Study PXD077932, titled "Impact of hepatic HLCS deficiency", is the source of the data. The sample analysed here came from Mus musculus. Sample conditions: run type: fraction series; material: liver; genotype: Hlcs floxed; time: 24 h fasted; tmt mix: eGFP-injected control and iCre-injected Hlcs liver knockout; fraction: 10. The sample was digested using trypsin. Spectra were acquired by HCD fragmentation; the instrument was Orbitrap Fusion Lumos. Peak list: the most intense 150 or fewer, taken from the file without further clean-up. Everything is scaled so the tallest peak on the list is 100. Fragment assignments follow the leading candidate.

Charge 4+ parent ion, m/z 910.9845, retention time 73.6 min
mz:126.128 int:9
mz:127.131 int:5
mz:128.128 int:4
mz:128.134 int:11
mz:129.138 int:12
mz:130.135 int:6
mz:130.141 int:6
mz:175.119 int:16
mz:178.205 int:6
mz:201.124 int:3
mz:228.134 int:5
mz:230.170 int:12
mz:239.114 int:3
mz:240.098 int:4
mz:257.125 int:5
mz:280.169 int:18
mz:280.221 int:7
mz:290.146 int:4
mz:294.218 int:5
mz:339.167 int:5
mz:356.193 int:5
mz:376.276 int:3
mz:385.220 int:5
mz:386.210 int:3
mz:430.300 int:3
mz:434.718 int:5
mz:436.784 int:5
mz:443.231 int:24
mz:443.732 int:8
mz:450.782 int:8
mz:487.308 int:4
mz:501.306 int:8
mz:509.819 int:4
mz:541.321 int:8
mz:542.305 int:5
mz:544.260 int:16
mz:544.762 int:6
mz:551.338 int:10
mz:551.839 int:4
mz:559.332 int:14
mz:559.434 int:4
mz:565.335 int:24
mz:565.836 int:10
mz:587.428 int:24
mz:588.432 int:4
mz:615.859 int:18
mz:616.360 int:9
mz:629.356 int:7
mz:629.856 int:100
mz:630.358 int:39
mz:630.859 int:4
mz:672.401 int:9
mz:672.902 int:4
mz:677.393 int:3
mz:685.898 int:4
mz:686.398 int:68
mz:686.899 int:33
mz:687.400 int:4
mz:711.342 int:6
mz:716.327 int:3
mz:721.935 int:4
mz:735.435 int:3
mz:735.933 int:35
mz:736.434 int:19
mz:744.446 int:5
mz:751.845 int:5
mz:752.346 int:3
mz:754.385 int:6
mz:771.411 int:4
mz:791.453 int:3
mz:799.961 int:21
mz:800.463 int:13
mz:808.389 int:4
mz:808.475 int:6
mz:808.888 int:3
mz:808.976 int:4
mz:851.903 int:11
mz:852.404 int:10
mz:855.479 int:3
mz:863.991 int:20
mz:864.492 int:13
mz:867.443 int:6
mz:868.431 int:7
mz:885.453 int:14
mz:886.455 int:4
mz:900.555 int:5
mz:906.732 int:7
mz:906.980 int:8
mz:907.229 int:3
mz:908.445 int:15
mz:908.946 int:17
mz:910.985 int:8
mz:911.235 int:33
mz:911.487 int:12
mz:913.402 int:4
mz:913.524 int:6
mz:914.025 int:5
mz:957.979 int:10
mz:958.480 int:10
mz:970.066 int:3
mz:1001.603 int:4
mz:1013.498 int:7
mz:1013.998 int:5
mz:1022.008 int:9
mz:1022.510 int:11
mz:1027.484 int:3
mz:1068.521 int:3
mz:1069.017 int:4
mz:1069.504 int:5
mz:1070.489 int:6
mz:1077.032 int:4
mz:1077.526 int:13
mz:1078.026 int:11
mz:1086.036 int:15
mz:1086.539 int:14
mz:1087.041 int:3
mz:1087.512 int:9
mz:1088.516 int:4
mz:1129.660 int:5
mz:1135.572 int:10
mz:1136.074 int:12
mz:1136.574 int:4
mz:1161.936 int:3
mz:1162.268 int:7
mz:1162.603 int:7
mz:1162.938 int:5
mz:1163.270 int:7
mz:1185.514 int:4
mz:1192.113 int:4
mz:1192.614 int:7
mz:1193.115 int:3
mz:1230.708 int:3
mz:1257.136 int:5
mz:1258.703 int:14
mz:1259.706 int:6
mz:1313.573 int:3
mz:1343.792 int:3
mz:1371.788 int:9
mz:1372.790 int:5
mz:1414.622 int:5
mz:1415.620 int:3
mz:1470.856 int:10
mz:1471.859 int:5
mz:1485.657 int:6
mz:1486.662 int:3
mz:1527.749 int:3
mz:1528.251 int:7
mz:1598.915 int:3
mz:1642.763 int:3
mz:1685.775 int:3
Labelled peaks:
- 126.128: reporter ion
- 127.131: reporter ion
- 128.128: reporter ion
- 128.134: reporter ion
- 129.138: reporter ion
- 130.135: reporter ion
- 130.141: reporter ion
- 175.119: y1
- 201.124: internal LS
- 228.134: internal VQ
- 230.170: whole tag
- 257.125: internal QQ
- 280.169: y4 2+
- 290.146: y2
- 294.218: b1 2+
- 356.193: internal VQQ
- 385.220: internal DLR
- 386.210: y6 2+
- 434.718: y7-NH3 2+
- 443.231: y7 2+
- 443.732: y7 2+ isotope
- 450.782: b4 2+
- 501.306: b5 2+
- 541.321: y4-H2O
- 542.305: y4-NH3
- 544.260: y9 2+
- 544.762: y9 2+ isotope
- 559.332: y4
- 559.434: a1
- 565.335: b6 2+
- 565.836: b6 2+ isotope
- 587.428: b1
- 588.432: b1 isotope
- 629.856: b7 2+
- 630.358: b7 2+ isotope
- 630.859: b7 2+ 2nd isotope
- 677.393: b8-H2O 2+
- 686.398: b8 2+
- 686.899: b8 2+ isotope
- 687.400: b8 2+ 2nd isotope
- 716.327: y12 2+
- 735.933: b9 2+
- 736.434: b9 2+ isotope
- 751.845: y13 2+
- 752.346: y13 2+ isotope
- 754.385: y6-NH3
- 771.411: y6
- 791.453: b10-NH3 2+
- 799.961: b10 2+
- 800.463: b10 2+ isotope
- 808.389: y14 2+
- 808.888: y14 2+ isotope
- 851.903: y15 2+
- 852.404: y15 2+ isotope
- 855.479: b11-NH3 2+
- 863.991: b11 2+
- 864.492: b11 2+ isotope
- 867.443: y7-H2O
- 868.431: y7-NH3
- 885.453: y7
- 886.455: y7 isotope
- 900.555: b4
- 906.732: precursor-NH3 4+
- 906.980: precursor-NH3 4+ isotope
- 907.229: precursor-NH3 4+ 2nd isotope
- 908.445: y16 2+
- 908.946: y16 2+ isotope
- 910.985: precursor 4+
- 911.235: precursor 4+ isotope
- 911.487: precursor 4+ 2nd isotope
- 913.524: b12 2+
- 914.025: b12 2+ isotope
- 957.979: y17 2+
- 958.480: y17 2+ isotope
- 970.066: b13 2+
- 1001.603: b5
- 1013.498: y18-NH3 2+
- 1013.998: y18-NH3 2+ isotope
- 1022.008: y18 2+
- 1022.510: y18 2+ isotope
- 1069.504: y9-H2O
- 1070.489: y9-NH3
- 1077.032: y19-H2O 2+
- 1077.526: y19-NH3 2+
- 1078.026: y19-NH3 2+ isotope
- 1086.036: y19 2+
- 1086.539: y19 2+ isotope
- 1087.041: y19 2+ 2nd isotope
- 1087.512: y9
- 1088.516: y9 isotope
- 1129.660: b6
- 1135.572: y20 2+
- 1136.074: y20 2+ isotope
- 1136.574: y20 2+ 2nd isotope
- 1185.514: y10-NH3
- 1192.113: y21 2+
- 1192.614: y21 2+ isotope
- 1193.115: y21 2+ 2nd isotope
- 1230.708: a7
- 1258.703: b7
- 1259.706: b7 isotope
- 1313.573: y11-NH3
- 1343.792: a8
- 1371.788: b8
- 1372.790: b8 isotope
- 1414.622: y12-NH3
- 1415.620: y12-NH3 isotope
- 1470.856: b9
- 1471.859: b9 isotope
- 1485.657: y13-NH3
- 1486.662: y13-NH3 isotope
- 1527.749: y27 2+
- 1528.251: y27 2+ isotope
- 1598.915: b10
- 1685.775: y15-NH3
Sequences that fit:
  (+229.16)-K(+229.16)PSETQELVQQVLSLATQDSDNPDLRDR (0.99)
Mods: a TMT 6/10/11-plex tag on the N-terminus and a TMT 6/10/11-plex tag on K1; Calculated monoisotopic mass: 3639.9110 Da; Error: -0.6 ppm; Explained intensity: 86%; Protein match: AP-2 complex subunit beta (Ap2b1, Q9DBG3); Species: Mus musculus; Order taken from the database: P2-E4, T17-D19, S20-D21, P23-D24, L25-R26